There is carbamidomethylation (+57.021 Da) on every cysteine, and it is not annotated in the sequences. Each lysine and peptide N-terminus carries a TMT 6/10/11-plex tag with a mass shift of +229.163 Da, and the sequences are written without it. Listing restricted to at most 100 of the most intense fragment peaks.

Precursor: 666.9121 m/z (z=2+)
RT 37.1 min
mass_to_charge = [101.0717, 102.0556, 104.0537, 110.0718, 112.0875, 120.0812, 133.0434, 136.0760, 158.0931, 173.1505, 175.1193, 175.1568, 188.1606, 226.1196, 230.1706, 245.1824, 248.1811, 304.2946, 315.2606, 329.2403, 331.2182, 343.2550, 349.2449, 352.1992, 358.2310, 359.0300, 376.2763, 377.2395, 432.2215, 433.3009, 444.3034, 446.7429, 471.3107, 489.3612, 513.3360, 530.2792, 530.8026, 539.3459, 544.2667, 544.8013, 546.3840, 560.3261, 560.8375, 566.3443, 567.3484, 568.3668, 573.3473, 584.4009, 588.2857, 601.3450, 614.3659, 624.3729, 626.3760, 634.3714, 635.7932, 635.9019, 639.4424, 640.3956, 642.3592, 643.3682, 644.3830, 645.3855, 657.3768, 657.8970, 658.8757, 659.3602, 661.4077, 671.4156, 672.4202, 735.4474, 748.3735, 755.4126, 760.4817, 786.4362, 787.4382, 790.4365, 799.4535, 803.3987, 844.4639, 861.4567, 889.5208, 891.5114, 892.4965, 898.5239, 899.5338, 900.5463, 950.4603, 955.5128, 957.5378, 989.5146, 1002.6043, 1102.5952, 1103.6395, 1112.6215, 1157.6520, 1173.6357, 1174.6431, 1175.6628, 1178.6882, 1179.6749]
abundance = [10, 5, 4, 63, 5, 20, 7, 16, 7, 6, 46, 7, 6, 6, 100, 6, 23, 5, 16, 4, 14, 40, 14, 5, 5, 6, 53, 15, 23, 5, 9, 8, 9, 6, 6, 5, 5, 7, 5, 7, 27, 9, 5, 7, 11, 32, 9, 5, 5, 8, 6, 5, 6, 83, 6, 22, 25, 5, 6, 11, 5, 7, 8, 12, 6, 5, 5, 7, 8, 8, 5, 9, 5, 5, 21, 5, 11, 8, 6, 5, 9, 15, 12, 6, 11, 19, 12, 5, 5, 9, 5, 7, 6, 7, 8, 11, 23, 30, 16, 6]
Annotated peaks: y1 (376.28) | y2 (489.36) | y3 (546.38) | y4 (661.41) | y5 (760.48) | y6 (889.52) | y7 (1002.60) | b1 (331.22) | b2 (444.30) | b3 (573.35) | b4 (672.42) | b5 (787.44) | b6 (844.46) | b7 (957.54) | y4-NH3 (644.38) | Imm-E (102.06) | intact tag (230.17)
Peptide candidates:
1) TIEVDGIK	99%
Molecular formula: C54[13C]8H107N11[15N]2O18 | Cleavages seen: 7 of 7 | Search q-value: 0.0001 | Protein match: Ras-related protein Rab-15 (Rab15, P35289) | Residues: 49-56 | Organism: Rattus norvegicus | Observed mass: 1331.810 Da

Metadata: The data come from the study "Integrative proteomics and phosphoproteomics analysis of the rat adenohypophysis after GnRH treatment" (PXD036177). The material is from Rattus norvegicus. Protease used: trypsin. These are HCD spectra acquired on Q Exactive HF.